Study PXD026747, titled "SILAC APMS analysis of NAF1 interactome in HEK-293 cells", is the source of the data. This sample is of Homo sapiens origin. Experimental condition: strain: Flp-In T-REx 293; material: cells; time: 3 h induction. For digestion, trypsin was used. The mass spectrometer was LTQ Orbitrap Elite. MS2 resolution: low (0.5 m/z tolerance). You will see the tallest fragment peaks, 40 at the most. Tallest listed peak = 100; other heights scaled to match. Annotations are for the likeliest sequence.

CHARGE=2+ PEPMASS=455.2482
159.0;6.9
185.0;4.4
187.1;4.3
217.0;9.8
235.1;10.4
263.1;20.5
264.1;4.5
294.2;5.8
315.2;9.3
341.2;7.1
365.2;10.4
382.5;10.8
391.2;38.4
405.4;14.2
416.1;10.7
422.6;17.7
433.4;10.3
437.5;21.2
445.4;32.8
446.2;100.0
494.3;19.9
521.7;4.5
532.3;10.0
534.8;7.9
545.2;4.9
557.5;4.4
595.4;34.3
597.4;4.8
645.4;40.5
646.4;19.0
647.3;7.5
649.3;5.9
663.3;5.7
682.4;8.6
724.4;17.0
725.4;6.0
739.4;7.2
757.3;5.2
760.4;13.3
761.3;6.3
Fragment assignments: 294.2 is y2; 365.2 is y3; 494.3 is y4; 595.4 is y5; 391.2 is y6++; 315.2 is b3; 416.1 is b4; 545.2 is b5; 446.2 is p-H2O++; 159.0 is imm. W
Candidate peptides: {"AGWTEALR[+6.0201]": "99%"}
Modifications: a heavy SILAC label on R8; Formula: C34[13C]6H62N12O12; Monoisotopic mass: 908.4811 Da; Mass error: +0.8 ppm; Share of listed intensity explained: 41%; Bond coverage: 5 of 7; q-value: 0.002; From protein: Threonylcarbamoyl-AMP synthase (YRDC, Q86U90); Residues: 64-71; Measured neutral mass: 908.482 Da; Order not fixed by the main ion series: A1-G2, L7-R8